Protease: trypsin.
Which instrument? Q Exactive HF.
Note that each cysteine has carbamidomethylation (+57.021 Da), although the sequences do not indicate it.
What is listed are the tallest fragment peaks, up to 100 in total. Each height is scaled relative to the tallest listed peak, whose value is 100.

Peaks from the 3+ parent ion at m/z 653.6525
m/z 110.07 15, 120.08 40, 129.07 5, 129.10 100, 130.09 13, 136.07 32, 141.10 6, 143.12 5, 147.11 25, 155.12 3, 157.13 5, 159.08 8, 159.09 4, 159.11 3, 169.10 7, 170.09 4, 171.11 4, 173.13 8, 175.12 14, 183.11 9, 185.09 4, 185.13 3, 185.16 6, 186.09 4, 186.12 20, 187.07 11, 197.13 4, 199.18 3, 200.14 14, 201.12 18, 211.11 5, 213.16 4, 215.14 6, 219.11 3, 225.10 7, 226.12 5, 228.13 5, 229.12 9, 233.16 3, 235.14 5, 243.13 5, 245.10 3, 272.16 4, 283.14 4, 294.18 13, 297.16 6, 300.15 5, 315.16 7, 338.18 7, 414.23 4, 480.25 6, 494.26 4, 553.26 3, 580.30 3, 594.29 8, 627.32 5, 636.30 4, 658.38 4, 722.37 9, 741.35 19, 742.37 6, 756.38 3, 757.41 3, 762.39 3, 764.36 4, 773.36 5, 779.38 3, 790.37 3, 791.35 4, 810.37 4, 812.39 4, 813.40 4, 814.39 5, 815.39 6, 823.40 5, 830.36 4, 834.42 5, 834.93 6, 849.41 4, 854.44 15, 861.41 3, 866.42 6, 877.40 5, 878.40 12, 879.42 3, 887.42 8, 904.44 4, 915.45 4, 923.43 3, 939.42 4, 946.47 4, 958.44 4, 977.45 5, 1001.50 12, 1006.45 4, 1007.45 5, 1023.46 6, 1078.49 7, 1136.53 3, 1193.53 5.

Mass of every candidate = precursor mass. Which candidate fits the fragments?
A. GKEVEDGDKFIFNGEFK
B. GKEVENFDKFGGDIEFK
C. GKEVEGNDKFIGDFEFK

A: GKEVEDGDKFIFNGEFK.

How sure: 99%
Fragment annotation: 129.10: y1-H2O, 120.08: imm F, 147.11: y1, 186.12: b2, 741.35: y6, 854.44: y7, 130.09: y1-NH3, 294.18: y2, 878.40: y15-H2O(2+), 1001.50: y8, 594.29: y5, 887.42: y15(2+), 169.10: b2-NH3, 315.16: b3, 480.25: y4, 297.16: b3-H2O, 814.39: y14-NH3(2+), 773.36: y13(2+), 958.44: b9, 764.36: y13-H2O(2+), 414.23: b4, 553.26: b10(2+)